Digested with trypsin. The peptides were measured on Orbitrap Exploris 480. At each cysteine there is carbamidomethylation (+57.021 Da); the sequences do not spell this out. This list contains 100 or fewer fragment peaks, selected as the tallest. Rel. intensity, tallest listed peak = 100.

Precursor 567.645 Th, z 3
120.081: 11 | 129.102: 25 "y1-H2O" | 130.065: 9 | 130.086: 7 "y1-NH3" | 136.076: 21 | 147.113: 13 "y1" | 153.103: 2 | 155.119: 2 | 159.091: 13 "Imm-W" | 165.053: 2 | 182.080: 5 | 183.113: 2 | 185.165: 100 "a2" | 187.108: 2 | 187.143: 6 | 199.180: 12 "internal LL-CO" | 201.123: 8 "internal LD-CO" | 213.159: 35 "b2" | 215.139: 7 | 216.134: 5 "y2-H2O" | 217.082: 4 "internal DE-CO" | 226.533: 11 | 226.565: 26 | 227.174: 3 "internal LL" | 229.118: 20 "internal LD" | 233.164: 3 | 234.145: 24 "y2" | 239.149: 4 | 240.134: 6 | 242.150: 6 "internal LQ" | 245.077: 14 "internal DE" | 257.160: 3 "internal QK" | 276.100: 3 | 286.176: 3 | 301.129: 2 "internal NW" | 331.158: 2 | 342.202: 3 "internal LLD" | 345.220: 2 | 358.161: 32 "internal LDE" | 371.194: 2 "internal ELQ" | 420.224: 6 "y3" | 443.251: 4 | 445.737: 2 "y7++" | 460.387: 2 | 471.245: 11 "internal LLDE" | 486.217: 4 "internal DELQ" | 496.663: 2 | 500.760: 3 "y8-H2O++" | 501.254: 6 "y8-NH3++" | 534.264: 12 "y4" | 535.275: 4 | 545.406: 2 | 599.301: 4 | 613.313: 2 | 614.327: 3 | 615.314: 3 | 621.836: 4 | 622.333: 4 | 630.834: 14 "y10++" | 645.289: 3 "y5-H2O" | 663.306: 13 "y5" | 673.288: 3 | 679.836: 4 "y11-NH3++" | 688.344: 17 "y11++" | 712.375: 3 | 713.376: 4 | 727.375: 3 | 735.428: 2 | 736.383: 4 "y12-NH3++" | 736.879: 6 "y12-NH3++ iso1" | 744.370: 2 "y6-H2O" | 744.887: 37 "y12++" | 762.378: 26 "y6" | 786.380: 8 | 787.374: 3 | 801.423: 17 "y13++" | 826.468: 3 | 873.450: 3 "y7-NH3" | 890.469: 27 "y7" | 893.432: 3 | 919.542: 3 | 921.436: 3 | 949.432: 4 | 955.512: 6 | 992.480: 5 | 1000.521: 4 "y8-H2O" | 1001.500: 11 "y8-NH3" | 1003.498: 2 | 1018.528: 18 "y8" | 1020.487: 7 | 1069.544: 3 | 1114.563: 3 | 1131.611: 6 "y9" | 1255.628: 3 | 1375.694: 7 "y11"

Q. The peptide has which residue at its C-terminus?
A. Lysine, i.e. K.

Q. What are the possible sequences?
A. VLLDELQKVENWSK, very high, 99%

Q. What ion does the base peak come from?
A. That peak, m/z 185.165, is a2: the first 2 residues (VL), charge 1+, minus CO.

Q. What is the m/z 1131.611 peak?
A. m/z 1131.611 represents y9, namely the last 9 residues (LQKVENWSK), charge 1+.

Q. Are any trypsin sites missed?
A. The sequence shows 1: after K8.